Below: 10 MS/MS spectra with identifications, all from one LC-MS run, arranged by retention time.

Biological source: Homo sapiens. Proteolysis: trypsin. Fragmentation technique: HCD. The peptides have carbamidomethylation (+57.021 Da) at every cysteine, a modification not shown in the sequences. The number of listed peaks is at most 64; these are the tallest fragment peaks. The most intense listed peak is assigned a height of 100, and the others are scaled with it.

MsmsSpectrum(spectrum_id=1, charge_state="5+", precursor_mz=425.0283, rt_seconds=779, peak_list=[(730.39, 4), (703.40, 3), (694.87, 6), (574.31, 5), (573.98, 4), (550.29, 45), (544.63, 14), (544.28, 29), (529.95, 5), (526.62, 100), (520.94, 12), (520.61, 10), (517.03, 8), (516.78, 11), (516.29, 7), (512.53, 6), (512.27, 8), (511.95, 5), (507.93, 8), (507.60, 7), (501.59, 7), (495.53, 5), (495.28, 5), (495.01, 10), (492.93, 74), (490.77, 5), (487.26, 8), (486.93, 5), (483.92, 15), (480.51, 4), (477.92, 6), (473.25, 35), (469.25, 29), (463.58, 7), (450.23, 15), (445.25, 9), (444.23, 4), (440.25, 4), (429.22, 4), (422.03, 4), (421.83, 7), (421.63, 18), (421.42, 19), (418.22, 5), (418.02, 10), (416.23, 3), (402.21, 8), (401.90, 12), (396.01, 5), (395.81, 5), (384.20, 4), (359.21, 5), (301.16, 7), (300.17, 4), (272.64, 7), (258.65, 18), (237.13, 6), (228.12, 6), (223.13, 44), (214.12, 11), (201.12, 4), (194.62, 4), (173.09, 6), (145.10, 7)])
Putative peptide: GSRTAATASDSTRRVSVRDK - 90%
Calculated mass: 2120.1046 Da
Assigned peaks:
145.10 TA-CO internal
173.09 TA internal
228.12 b(5)-H2O(2+)
237.13 b(5)(2+)
272.64 b(6)(2+)
301.16 b(3)
384.20 b(4)-H2O
401.90 y(10)(3+)
402.21 b(4)
421.42 p-H2O(5+)
421.63 p-NH3(5+)
421.83 p-NH3(5+)+i
422.03 p-NH3(5+)+2i
440.25 y(11)(3+)
445.25 a(5)
469.25 y(12)(3+)
473.25 b(5)
492.93 y(13)(3+)
516.29 a(6)
526.62 y(14)(3+)
544.28 b(6)
550.29 y(15)(3+)
573.98 y(16)(3+)
574.31 y(16)(3+)+i
694.87 y(12)-NH3(2+)
730.39 y(13)-NH3(2+)

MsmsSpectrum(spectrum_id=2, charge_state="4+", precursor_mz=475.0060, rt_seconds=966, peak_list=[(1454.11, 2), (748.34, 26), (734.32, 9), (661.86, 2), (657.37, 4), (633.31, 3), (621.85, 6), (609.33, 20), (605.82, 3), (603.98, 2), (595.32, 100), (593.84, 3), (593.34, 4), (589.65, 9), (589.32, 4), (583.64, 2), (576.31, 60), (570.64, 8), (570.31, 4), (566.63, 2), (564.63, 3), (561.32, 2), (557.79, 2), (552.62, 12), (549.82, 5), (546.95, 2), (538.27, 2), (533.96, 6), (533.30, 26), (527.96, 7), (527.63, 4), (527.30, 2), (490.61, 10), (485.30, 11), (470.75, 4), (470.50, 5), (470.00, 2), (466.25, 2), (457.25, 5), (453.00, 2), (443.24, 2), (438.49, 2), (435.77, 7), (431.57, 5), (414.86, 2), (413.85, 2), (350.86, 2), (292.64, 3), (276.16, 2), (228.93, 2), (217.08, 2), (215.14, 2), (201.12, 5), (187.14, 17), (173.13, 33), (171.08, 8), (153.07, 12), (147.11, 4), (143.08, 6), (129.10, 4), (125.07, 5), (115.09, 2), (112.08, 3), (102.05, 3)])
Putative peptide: [Acetyl]-AGEQRAGSEVISRGGPRK - 99%
Calculated mass: 1895.9926 Da
Assigned peaks:
102.05 imm(E)
129.10 y(1)-H2O
143.08 a(2)
147.11 y(1)
153.07 b(2)-H2O
171.08 b(2)
173.13 IS-CO internal
201.12 IS internal
217.08 SE internal
292.64 b(5)(2+)
435.77 y(8)(2+)
470.50 p-H2O(4+)
470.75 p-NH3(4+)
485.30 y(9)(2+)
533.30 y(15)(3+)
549.82 y(10)(2+)
576.31 y(16)(3+)
593.34 y(11)(2+)
595.32 y(17)(3+)
621.85 y(12)(2+)
657.37 y(13)(2+)

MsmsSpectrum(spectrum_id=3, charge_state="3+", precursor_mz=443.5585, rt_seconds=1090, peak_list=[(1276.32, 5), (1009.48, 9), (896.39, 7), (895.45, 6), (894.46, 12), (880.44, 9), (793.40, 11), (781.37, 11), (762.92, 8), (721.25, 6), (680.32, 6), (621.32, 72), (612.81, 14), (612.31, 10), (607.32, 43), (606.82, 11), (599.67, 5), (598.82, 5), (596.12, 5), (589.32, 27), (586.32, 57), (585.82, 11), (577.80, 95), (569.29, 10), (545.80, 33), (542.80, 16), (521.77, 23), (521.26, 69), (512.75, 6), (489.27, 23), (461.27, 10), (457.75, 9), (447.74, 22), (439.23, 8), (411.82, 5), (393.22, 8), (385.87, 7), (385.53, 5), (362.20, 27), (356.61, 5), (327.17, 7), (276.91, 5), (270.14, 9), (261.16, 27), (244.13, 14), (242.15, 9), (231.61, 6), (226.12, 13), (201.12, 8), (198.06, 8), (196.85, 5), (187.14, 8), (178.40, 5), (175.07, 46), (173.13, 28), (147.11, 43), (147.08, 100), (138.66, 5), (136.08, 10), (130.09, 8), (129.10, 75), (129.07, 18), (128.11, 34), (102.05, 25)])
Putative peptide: SSLM[Oxidation]NRYVTNK - 99%
Calculated mass: 1327.6554 Da
Assigned peaks:
129.10 y(1)-H2O
130.09 y(1)-NH3
136.08 imm(Y)
147.08 a(2)
147.11 y(1)
173.13 SL-CO internal
175.07 b(2)
201.12 SL internal
244.13 y(2)-NH3
261.16 y(2)
270.14 b(3)-H2O
362.20 y(3)
385.53 y(9)(3+)
385.87 y(9)(3+)+i
439.23 y(7)-NH3(2+)
447.74 y(7)(2+)
461.27 y(4)
512.75 y(8)-NH3(2+)
521.26 y(8)(2+)
545.80 y(9)-CH4SO(2+)
569.29 y(9)-NH3(2+)
577.80 y(9)(2+)
589.32 y(10)-CH4SO(2+)
612.31 y(10)-H2O(2+)
612.81 y(10)-NH3(2+)
621.32 y(10)(2+)
894.46 y(7)

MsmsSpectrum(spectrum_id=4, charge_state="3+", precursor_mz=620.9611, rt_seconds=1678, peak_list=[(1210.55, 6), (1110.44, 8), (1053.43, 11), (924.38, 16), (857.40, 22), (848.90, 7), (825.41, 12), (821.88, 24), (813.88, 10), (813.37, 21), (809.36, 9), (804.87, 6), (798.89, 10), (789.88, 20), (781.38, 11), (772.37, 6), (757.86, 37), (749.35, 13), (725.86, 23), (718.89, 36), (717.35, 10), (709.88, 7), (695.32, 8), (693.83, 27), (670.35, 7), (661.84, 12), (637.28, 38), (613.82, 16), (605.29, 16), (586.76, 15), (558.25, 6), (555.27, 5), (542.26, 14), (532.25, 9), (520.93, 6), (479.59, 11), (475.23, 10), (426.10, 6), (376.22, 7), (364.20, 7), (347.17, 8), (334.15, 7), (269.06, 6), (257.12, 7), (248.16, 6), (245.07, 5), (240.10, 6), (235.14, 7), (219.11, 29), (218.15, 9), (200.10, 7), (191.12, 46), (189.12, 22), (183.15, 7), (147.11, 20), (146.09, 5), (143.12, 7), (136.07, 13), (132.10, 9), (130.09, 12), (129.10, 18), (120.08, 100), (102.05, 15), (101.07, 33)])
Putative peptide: FAQQITGM[Oxidation]RFCEASAK - 99%
Calculated mass: 1859.8658 Da
Assigned peaks:
101.07 imm(Q)
102.05 imm(E)
120.08 imm(F)
129.10 y(1)-H2O
130.09 y(1)-NH3
147.11 y(1)
191.12 a(2)
200.10 AQ internal
218.15 y(2)
219.11 b(2)
257.12 QQ internal
347.17 b(3)
376.22 y(4)
475.23 b(4)
558.25 y(9)(2+)
586.76 y(10)(2+)
605.29 y(11)-CH4SO(2+)
637.28 y(11)(2+)
693.83 y(12)(2+)
725.86 y(13)-CH4SO(2+)
749.35 y(13)-NH3(2+)
757.86 y(13)(2+)
789.88 y(14)-CH4SO(2+)
813.37 b(14)-H2O(2+)
821.88 y(14)(2+)
825.41 y(15)-CH4SO(2+)
857.40 y(15)(2+)

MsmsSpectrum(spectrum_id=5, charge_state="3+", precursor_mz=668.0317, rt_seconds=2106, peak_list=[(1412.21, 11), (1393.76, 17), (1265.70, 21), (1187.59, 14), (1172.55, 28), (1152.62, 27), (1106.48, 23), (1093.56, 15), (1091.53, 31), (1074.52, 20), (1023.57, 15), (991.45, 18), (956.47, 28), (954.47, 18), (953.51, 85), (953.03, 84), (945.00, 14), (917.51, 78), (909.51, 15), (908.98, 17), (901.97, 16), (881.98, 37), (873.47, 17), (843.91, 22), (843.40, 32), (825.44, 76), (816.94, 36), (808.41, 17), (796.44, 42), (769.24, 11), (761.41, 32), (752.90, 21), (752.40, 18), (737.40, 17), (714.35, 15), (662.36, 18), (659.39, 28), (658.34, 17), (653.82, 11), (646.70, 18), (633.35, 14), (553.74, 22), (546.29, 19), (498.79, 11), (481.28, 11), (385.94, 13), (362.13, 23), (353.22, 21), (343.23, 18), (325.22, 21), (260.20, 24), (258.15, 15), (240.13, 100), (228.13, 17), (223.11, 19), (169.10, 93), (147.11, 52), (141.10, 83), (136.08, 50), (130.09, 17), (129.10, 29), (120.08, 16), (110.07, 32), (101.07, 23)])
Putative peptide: PAALQQQLENIHLRQDK - 99%
Calculated mass: 2001.0756 Da
Assigned peaks:
101.07 imm(Q)
110.07 imm(H)
129.10 y(1)-H2O
130.09 y(1)-NH3
141.10 a(2)
147.11 y(1)
169.10 b(2)
228.13 NI internal
240.13 b(3)
325.22 a(4)
353.22 b(4)
481.28 b(5)
633.35 y(10)(2+)
659.39 y(5)
662.36 p-NH3(3+)
737.40 b(7)
752.40 y(12)-H2O(2+)
752.90 y(12)-NH3(2+)
761.41 y(12)(2+)
796.44 y(6)
816.94 y(13)-NH3(2+)
825.44 y(13)(2+)
873.47 y(14)-NH3(2+)
881.98 y(14)(2+)
908.98 y(15)-NH3(2+)
917.51 y(15)(2+)
953.03 y(16)(2+)
1023.57 y(8)
1093.56 b(10)
1152.62 y(9)
1265.70 y(10)
1393.76 y(11)

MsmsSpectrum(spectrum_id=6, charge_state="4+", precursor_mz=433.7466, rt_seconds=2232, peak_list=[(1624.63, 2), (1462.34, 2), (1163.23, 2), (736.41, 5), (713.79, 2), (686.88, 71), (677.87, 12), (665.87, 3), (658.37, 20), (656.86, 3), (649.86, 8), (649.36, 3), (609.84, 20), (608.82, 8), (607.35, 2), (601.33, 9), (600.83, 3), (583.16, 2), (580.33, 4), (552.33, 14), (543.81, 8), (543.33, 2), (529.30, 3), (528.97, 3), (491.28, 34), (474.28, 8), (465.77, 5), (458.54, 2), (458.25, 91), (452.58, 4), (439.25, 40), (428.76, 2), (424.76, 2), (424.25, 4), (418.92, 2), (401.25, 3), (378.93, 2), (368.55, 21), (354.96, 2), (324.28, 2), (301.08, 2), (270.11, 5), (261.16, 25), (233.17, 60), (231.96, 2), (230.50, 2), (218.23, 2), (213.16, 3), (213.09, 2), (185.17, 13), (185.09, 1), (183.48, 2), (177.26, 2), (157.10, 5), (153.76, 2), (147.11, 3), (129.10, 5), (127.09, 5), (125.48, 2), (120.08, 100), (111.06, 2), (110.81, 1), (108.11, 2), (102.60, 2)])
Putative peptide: FLVGPDGVPLRRYSR - 99%
Calculated mass: 1730.9580 Da
Assigned peaks:
120.08 imm(F)
129.10 VG-CO internal
157.10 VG internal
185.17 LV-CO internal
213.09 PD internal
213.16 LV internal
233.17 a(2)
261.16 b(2)
270.11 GPD internal
368.55 y(9)(3+)
439.25 y(11)(3+)
458.25 y(12)(3+)
465.77 y(7)-NH3(2+)
474.28 y(7)(2+)
491.28 y(13)(3+)
528.97 y(14)(3+)
543.81 y(9)-NH3(2+)
552.33 y(9)(2+)
600.83 y(10)-H2O(2+)
601.33 y(10)-NH3(2+)
609.84 y(10)(2+)
649.36 y(11)-H2O(2+)
649.86 y(11)-NH3(2+)
658.37 y(11)(2+)
677.87 y(12)-H2O(2+)
686.88 y(12)(2+)
736.41 y(13)(2+)

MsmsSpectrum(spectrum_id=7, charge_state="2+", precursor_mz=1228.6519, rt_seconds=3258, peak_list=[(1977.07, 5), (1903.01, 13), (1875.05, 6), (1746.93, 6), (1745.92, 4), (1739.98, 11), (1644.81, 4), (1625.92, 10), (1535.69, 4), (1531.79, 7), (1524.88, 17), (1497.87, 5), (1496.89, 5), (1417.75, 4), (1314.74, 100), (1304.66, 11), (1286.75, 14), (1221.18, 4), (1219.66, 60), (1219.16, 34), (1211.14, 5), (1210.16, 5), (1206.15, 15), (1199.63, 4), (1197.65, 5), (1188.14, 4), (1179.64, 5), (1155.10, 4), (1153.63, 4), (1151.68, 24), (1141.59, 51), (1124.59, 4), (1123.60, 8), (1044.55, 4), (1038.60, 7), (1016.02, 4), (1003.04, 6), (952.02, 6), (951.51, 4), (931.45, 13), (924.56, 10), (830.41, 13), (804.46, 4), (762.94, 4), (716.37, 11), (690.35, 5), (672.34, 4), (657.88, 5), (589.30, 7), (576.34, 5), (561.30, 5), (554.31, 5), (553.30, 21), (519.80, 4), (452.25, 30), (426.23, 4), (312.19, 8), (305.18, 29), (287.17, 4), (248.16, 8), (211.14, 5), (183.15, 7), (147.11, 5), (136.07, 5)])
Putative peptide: PLTLERTINLYPLTNYTFGTK selected as M+1 - 90%
Calculated mass: 2454.3159 Da
Assigned peaks:
136.07 imm(Y)
147.11 y(1)
183.15 a(2)
211.14 b(2)
248.16 y(2)
287.17 y(3)-H2O
305.18 y(3)
312.19 b(3)
426.23 PLTN internal
452.25 y(4)
553.30 y(5)
554.31 b(5)
576.34 b(10)(2+)
589.30 PLTNY internal
657.88 b(11)(2+)
690.35 PLTNYT internal
716.37 y(6)
762.94 b(13)(2+)
804.46 b(14)-H2O(2+)
830.41 y(7)
924.56 b(8)
931.45 y(8)
951.51 y(16)(2+)
952.02 b(16)(2+)
1016.02 y(17)(2+)
1038.60 b(9)
1044.55 y(9)
1141.59 y(10)
1151.68 b(10)
1155.10 b(20)(2+)
1179.64 y(20)(2+)
1219.16 p-H2O(2+)
1219.66 p-NH3(2+)
1286.75 a(11)
1304.66 y(11)
1314.74 b(11)
1417.75 y(12)
1496.89 a(13)
1524.88 b(13)
1531.79 y(13)
1625.92 b(14)
1739.98 b(15)
1745.92 y(15)
1746.93 y(15)+i
1875.05 a(16)
1903.01 b(16)

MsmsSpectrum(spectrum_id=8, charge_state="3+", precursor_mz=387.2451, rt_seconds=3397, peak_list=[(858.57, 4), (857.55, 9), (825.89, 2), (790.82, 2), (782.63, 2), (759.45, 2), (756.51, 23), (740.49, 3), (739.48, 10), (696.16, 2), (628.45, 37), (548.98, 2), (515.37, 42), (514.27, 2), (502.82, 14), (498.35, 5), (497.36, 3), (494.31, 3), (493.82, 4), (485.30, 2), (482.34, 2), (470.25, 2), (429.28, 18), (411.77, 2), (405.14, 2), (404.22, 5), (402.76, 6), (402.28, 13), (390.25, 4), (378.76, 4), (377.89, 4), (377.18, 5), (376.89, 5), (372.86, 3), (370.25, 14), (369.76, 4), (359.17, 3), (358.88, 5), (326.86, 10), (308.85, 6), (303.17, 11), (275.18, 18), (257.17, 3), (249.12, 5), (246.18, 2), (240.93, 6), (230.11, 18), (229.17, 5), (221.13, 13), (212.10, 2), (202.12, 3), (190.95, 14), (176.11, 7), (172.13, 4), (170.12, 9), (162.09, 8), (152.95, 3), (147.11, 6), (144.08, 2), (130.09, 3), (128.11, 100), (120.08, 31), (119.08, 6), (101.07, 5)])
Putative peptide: [Acetyl]-LFTQILRVK - 99%
Calculated mass: 1158.7125 Da
Assigned peaks:
101.07 imm(Q)
120.08 imm(F)
128.11 a(1)
130.09 y(1)-NH3
147.11 y(1)
212.10 TQ-H2O internal
221.13 FT-CO internal
230.11 TQ internal
246.18 y(2)
249.12 FT internal
275.18 a(2)
303.17 b(2)
359.17 FTQ-H2O internal
370.25 y(6)-NH3(2+)
377.18 FTQ internal
378.76 y(6)(2+)
402.28 y(3)
404.22 b(3)
429.28 y(7)(2+)
493.82 y(8)-H2O(2+)
497.36 y(4)-H2O
502.82 y(8)(2+)
514.27 b(4)-H2O
515.37 y(4)
628.45 y(5)
739.48 y(6)-NH3
756.51 y(6)

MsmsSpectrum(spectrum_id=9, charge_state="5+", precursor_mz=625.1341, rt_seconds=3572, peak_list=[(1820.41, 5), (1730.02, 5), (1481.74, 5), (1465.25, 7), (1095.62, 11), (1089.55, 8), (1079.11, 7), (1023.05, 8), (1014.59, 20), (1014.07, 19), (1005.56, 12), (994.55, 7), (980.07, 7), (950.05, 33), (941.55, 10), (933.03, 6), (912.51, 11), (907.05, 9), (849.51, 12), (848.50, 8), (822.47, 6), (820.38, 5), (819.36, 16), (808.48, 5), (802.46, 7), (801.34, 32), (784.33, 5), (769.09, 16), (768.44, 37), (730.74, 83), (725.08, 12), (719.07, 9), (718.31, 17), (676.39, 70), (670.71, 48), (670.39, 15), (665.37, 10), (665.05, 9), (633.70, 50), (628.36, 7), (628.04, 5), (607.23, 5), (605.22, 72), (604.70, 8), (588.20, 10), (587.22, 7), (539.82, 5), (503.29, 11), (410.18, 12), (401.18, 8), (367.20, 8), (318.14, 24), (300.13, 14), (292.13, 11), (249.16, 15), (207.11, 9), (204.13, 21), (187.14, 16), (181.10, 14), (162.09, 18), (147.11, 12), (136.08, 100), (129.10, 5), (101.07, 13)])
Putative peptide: [Acetyl]-FQDGDLTLYQSNTILRHLGRTLGLYGK - 90%
Calculated mass: 3120.6356 Da
Assigned peaks:
101.07 imm(Q)
129.10 y(1)-H2O
136.08 imm(Y)
147.11 y(1)
162.09 a(1)
204.13 y(2)
292.13 YQ internal
300.13 b(2)-H2O
318.14 b(2)
367.20 y(3)
587.22 b(5)-H2O
588.20 b(5)-NH3
604.70 y(16)(3+)
605.22 b(5)
633.70 y(17)(3+)
676.39 y(18)(3+)
718.31 b(6)
730.74 y(19)(3+)
768.44 y(20)(3+)
801.34 b(7)-H2O
819.36 b(7)
849.51 y(15)(2+)
941.55 y(17)-NH3(2+)
950.05 y(17)(2+)
1005.56 y(18)-NH3(2+)
1014.07 y(18)(2+)
1095.62 y(19)(2+)

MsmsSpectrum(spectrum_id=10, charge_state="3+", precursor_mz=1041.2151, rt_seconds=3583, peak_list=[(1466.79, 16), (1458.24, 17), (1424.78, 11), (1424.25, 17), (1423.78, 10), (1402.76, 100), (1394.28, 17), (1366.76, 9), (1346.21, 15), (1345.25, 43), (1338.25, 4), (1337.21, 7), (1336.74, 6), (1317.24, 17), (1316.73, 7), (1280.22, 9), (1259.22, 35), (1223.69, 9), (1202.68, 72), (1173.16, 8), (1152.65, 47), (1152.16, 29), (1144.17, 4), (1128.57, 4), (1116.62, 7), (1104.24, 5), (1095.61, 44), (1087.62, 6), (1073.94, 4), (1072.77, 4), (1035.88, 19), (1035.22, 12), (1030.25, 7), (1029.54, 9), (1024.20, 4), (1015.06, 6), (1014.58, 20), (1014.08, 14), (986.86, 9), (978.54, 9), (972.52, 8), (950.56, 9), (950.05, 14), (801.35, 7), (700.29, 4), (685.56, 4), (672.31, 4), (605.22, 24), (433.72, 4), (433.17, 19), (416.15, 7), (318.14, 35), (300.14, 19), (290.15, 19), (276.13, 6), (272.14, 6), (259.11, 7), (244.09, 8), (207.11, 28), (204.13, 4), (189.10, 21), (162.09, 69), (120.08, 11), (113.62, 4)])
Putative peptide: [Acetyl]-FQDGDLTLYQSNTILRHLGRTLGLYGK - 90%
Calculated mass: 3120.6356 Da
Assigned peaks:
120.08 imm(F)
162.09 a(1)
204.13 y(2)
244.09 QD internal
290.15 a(2)
300.14 b(2)-H2O
318.14 b(2)
416.15 b(3)-NH3
433.17 b(3)
605.22 b(5)
700.29 b(6)-H2O
801.35 b(7)-H2O
950.05 y(17)(2+)
1014.08 y(18)(2+)
1014.58 y(18)(2+)+i
1035.22 p-H2O(3+)
1095.61 y(19)(2+)
1152.16 y(20)(2+)
1152.65 y(20)(2+)+i
1202.68 y(21)(2+)
1259.22 y(22)(2+)
1316.73 y(23)(2+)
1317.24 y(23)(2+)+i
1336.74 y(24)-NH3(2+)
1345.25 y(24)(2+)
1402.76 y(25)(2+)
1466.79 y(26)(2+)